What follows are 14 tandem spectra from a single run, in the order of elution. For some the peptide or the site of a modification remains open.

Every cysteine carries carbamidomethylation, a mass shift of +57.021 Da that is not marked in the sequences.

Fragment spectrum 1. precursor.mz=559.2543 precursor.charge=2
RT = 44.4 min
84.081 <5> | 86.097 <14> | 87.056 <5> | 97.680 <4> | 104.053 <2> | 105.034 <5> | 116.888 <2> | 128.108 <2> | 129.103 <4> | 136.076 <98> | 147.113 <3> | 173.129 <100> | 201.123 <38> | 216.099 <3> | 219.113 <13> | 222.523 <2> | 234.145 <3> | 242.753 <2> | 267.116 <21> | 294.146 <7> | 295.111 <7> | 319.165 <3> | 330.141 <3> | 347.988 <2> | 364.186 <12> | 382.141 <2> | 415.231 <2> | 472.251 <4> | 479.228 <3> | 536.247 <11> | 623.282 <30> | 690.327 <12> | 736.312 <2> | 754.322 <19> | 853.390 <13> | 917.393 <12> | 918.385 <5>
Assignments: {"84.081": "Imm-K-NH3", "86.097": "Imm-L/I", "104.053": "Imm-M", "129.103": "y1-H2O", "136.076": "Imm-Y", "147.113": "y1", "173.129": "a2", "201.123": "b2", "267.116": "internal-YM-CO", "294.146": "y2", "295.111": "internal-YM", "330.141": "internal-SGGQ", "364.186": "b3", "382.141": "internal-YMS", "415.231": "y4-CH4SO", "472.251": "y5-CH4SO", "479.228": "y4", "536.247": "y5", "623.282": "y6", "690.327": "y7-CH4SO", "736.312": "y7-H2O", "754.322": "y7", "853.390": "y8-CH4SO", "917.393": "y8"}
Candidate peptides: {"SLYMSGGQM[Oxidation]K": "99%"}
Calculated mass: 1116.4944 Da

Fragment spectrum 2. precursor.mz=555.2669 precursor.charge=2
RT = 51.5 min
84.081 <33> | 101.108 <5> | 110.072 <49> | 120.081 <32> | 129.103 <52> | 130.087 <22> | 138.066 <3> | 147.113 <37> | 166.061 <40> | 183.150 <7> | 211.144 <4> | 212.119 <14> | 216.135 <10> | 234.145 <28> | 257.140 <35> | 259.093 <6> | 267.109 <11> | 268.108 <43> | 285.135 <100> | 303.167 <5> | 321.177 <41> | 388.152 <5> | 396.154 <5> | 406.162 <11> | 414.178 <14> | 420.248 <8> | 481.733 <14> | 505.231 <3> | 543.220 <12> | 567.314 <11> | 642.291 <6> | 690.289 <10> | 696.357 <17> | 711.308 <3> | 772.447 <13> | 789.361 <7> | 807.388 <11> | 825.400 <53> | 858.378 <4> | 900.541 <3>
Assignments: {"84.081": "Imm-K-NH3", "101.108": "Imm-K", "110.072": "Imm-H", "120.081": "Imm-F", "129.103": "y1-H2O", "130.087": "y1-NH3", "147.113": "y1", "216.135": "y2-H2O", "234.145": "y2", "257.140": "a2", "259.093": "internal-EE", "267.109": "internal-HE", "285.135": "b2", "303.167": "y3-H2O", "321.177": "y3", "388.152": "internal-EEF-H2O", "396.154": "internal-HEE", "406.162": "internal-EEF", "414.178": "b3", "420.248": "y4", "481.733": "y8²⁺", "505.231": "internal-EEFV", "543.220": "b4", "567.314": "y5", "690.289": "b5", "696.357": "y6", "789.361": "b6", "807.388": "y7-H2O", "825.400": "y7", "858.378": "b7-H2O"}
Candidate peptides: {"FHEEFVSSK": "99%"}
Calculated mass: 1108.5189 Da

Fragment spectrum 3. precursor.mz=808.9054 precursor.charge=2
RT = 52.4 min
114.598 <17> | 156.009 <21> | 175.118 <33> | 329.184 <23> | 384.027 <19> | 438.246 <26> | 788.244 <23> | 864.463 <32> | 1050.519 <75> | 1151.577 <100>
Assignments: {"175.118": "y1", "329.184": "b3", "438.246": "internal-KAHT", "864.463": "y8", "1050.519": "y10", "1151.577": "y11"}
Candidate peptides: {"EKAHTGEAFAATVER": "90%"}
Calculated mass: 1615.7954 Da

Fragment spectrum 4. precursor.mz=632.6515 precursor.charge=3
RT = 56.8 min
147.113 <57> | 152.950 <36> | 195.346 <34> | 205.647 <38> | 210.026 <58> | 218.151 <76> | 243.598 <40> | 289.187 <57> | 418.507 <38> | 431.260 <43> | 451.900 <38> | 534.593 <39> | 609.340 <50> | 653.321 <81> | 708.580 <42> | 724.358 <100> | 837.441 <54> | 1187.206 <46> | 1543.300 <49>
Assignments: {"147.113": "y1", "218.151": "y2", "289.187": "y3", "431.260": "y5", "653.321": "b5", "724.358": "b6", "837.441": "b7"}
Candidate peptides: {"LDRMHALQEQQDAAAAK": "90%"}
Calculated mass: 1894.9319 Da

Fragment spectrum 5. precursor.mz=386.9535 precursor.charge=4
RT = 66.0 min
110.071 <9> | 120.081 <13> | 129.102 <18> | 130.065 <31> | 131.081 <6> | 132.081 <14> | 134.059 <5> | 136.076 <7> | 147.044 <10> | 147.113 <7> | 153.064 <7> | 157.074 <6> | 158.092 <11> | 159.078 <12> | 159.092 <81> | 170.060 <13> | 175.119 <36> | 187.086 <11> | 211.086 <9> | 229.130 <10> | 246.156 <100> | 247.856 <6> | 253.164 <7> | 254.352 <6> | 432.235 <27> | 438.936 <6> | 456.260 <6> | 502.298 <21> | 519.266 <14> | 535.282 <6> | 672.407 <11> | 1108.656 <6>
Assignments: {"158.092": "y1-NH3", "159.092": "Imm-W", "175.119": "y1", "229.130": "y2-NH3", "246.156": "y2", "253.164": "b2-NH3", "432.235": "y3", "456.260": "b4", "519.266": "y4"}
Candidate peptides: {"LRDAERGVESWAR": "90%"}
Calculated mass: 1543.7855 Da

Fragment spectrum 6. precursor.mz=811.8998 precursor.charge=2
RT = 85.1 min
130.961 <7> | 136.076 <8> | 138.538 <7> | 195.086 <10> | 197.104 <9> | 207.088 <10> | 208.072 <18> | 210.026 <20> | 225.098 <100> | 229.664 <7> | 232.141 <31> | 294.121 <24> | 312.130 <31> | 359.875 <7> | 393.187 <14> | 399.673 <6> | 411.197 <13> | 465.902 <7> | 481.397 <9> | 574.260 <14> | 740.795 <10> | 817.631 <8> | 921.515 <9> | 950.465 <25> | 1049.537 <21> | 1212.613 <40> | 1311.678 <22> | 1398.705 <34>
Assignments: {"136.076": "Imm-Y", "197.104": "a2", "207.088": "b2-H2O", "225.098": "b2", "232.141": "y2", "294.121": "b3-H2O", "312.130": "b3", "393.187": "b4-H2O", "411.197": "b4", "574.260": "b5", "950.465": "y8", "1049.537": "y9", "1212.613": "y10", "1311.678": "y11", "1398.705": "y12"}
Candidate peptides: {"SHSVYVYNVNLDGR": "90%"}
Calculated mass: 1621.7849 Da

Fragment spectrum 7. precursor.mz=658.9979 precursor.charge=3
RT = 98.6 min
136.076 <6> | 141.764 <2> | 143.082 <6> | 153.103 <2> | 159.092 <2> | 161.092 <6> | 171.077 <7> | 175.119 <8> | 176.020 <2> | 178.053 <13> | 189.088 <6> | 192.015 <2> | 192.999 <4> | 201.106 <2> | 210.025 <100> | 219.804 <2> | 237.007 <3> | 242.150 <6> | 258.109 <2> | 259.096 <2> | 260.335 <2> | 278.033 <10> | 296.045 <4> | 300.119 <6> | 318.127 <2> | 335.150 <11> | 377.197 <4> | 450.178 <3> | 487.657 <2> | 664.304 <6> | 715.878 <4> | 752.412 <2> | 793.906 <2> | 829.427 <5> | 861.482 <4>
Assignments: {"161.092": "a2", "171.077": "b2-H2O", "175.119": "y1", "189.088": "b2", "258.109": "internal-EAG", "300.119": "b3-H2O", "318.127": "b3", "377.197": "y3", "715.878": "y12²⁺", "793.906": "y14²⁺", "829.427": "y15²⁺"}
Candidate peptides: {"STEAGVGHLLTNRFDMAR": "90%"}
Calculated mass: 1973.9741 Da

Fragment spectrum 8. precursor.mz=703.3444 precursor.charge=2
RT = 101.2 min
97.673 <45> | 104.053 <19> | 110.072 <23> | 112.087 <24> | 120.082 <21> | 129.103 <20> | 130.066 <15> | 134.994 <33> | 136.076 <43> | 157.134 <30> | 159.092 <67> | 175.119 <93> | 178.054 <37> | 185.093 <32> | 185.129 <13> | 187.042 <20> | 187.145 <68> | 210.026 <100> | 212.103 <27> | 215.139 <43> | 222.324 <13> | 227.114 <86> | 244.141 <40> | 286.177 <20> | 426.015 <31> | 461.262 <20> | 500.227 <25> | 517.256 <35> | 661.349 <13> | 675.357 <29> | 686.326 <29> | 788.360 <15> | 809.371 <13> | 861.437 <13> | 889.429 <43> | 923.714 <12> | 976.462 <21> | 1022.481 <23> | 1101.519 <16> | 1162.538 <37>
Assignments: {"104.053": "Imm-M", "112.087": "Imm-R-NH3", "159.092": "Imm-W", "175.119": "y1", "227.114": "b2-NH3", "244.141": "b2", "500.227": "b4-NH3", "517.256": "b4", "686.326": "b6-NH3", "861.437": "a7", "889.429": "b7", "976.462": "y8", "1162.538": "y9"}
Candidate peptides: {"SRWSSVWPNMR": "99%"}
Calculated mass: 1404.6721 Da

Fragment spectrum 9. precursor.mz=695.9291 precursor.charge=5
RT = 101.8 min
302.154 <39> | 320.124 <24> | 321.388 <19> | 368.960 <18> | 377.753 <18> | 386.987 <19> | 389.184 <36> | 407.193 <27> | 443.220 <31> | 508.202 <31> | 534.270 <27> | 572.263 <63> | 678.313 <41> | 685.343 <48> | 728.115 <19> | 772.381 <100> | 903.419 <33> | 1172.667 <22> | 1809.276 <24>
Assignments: {"302.154": "b3", "389.184": "b4", "443.220": "y3", "572.263": "y4", "685.343": "y5", "772.381": "y6", "903.419": "y7"}
Candidate peptides: {"AMVSSGGGGVTSEHKQQNQLYALDNMSIEMHR": "60%"}

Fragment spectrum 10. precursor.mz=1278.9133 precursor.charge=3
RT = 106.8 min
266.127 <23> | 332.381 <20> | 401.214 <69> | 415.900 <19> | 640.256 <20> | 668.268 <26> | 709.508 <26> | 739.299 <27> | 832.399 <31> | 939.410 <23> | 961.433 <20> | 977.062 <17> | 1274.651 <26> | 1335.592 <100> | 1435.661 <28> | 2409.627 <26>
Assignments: {"266.127": "b3", "401.214": "y3", "668.268": "b7", "739.299": "b8", "832.399": "y7", "939.410": "b10", "961.433": "y8", "1335.592": "y12"}
Candidate peptides: {"AHGDGTEASLGEEAAKAAASSSTTEAVSETGEGCTLPER": "60%"}

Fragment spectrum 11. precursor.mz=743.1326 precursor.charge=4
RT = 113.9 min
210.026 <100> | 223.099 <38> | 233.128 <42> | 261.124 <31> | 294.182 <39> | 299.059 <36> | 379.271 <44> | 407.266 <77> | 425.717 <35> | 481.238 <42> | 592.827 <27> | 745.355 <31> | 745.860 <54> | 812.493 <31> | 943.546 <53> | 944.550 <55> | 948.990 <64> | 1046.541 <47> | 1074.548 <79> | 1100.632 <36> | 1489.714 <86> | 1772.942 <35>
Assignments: {"294.182": "internal-PPV", "407.266": "internal-LPPV", "481.238": "b9²⁺", "745.355": "y13²⁺", "745.860": "y13²⁺ 13C", "1074.548": "b10", "1489.714": "y13"}
Candidate peptides: {"EGRPHGAQQLPPVIPPSSMEEAMKNLR": "60%"}

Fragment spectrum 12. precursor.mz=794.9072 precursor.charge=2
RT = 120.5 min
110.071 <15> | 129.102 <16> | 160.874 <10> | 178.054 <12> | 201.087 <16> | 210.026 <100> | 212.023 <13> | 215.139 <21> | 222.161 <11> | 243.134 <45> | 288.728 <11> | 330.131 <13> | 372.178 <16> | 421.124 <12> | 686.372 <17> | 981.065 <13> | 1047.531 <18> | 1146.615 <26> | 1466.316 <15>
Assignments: {"129.102": "y1-H2O", "215.139": "a2", "243.134": "b2", "330.131": "internal-EEA", "372.178": "b3", "686.372": "y6", "1047.531": "y9", "1146.615": "y10"}
Candidate peptides: {"IEEAVDVFPEELAK": "90%"}
Calculated mass: 1587.8032 Da

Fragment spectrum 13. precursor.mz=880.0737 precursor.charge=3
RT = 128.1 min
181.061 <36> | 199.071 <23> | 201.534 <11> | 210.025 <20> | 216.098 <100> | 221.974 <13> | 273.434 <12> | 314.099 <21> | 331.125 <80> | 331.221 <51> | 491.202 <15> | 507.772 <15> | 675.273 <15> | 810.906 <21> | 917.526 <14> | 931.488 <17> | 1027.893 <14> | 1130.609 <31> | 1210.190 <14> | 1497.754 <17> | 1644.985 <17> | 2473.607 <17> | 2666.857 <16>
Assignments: {"199.071": "b2-NH3", "216.098": "b2", "314.099": "b3-NH3", "331.125": "b3", "331.221": "y2", "810.906": "y13²⁺", "931.488": "y15²⁺", "1130.609": "y9"}
Candidate peptides: {"SQDMDEALQPFMDMPQSLKDRR": "90%"}
Calculated mass: 2637.1985 Da

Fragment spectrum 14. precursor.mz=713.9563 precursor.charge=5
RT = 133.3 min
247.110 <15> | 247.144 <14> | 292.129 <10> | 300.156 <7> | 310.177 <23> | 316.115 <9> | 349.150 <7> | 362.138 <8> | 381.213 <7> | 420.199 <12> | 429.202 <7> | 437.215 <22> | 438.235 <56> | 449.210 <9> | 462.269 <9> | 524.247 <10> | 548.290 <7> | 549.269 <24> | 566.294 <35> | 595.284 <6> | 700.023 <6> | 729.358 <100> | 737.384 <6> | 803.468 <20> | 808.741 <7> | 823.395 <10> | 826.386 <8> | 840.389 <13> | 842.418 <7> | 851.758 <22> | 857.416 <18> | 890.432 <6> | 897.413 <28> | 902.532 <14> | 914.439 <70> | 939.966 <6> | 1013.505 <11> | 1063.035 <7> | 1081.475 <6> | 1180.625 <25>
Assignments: {"247.144": "internal-VF", "292.129": "internal-QY", "300.156": "b3", "310.177": "y2", "316.115": "internal-GEE", "349.150": "internal-GQY", "381.213": "y3", "429.202": "internal-ALDE", "437.215": "b4", "438.235": "y4", "449.210": "y8-NH3²⁺", "524.247": "b5", "549.269": "y5-NH3", "566.294": "y5", "595.284": "b6", "729.358": "y6", "808.741": "b22³⁺", "823.395": "b8", "826.386": "b15²⁺", "840.389": "y7-NH3", "851.758": "b23³⁺", "857.416": "y7", "890.432": "b16²⁺", "897.413": "y8-NH3", "914.439": "y8", "939.966": "b17²⁺", "1013.505": "y9", "1063.035": "b19²⁺", "1081.475": "b10"}
Candidate peptides: {"DAIHSALDEELARDDKVFVIGEEVGQYQGAYK": "99%"}
Calculated mass: 3564.7373 Da

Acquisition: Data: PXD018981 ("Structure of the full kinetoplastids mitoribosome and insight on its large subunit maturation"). Species in the dataset: Leishmania tarentolae and Trypanosoma cruzi cruzi. Protease used: trypsin. Instrument for these spectra: Q Exactive.